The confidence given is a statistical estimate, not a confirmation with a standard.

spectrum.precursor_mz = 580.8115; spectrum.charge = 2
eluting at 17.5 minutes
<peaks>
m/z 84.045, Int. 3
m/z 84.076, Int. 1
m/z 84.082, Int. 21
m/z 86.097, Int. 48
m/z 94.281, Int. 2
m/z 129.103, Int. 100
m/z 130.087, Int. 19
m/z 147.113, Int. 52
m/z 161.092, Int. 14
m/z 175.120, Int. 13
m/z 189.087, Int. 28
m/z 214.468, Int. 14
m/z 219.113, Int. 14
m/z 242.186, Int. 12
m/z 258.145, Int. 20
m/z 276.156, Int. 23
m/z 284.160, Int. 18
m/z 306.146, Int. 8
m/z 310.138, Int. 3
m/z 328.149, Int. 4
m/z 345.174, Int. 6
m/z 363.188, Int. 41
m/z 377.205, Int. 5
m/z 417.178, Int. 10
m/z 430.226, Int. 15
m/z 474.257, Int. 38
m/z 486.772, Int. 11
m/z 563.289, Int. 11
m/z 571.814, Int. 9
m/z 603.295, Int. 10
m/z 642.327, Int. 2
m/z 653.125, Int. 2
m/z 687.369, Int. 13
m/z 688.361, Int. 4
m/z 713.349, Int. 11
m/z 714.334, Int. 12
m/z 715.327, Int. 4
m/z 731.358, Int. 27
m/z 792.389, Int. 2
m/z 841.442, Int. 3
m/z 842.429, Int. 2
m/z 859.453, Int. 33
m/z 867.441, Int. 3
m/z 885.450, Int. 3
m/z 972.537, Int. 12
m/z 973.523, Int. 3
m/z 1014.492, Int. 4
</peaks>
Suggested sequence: STIKQEPTEK
Confidence in the match: 0.99
Mods: none
Formula: C49H85N13O19
Calculated mass: 1159.6085 Da
Precursor error: -0.0 ppm
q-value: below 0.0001
Protein match: Lysine-specific demethylase 5B (Kdm5b, Q80Y84)
Position in protein: 275-284
Organism: Mus musculus
Measured neutral mass: 1159.608 Da
Interpreted peaks: imm E-H2O (84.05), imm K-NH3 (84.08), imm L/I (86.10), y1-H2O (129.10), y1-NH3 (130.09), y1 (147.11), a2 (161.09), b2 (189.09), int(IK) (242.19), y2-H2O (258.15), y2 (276.16), b3-H2O (284.16), int(EPT-H2O) (310.14), int(EPT) (328.15), y3 (377.21), y7++ (430.23), y4 (474.26), y8++ (486.77), y5 (603.30), b6 (687.37), y6-H2O (713.35), y6-NH3 (714.33), y6 (731.36), y7-H2O (841.44), y7-NH3 (842.43), y7 (859.45), y8 (972.54)

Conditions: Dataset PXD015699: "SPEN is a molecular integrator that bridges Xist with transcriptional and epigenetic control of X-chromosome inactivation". The sample originates from Mus musculus. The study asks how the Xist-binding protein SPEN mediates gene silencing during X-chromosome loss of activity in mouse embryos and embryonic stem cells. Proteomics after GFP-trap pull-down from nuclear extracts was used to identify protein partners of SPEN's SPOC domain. Recorded for this sample: material: nuclear extract; extract: GFP-trap immunoprecipitate. The proteins were cleaved with trypsin. Data were collected with HCD fragmentation on Q Exactive HF-X.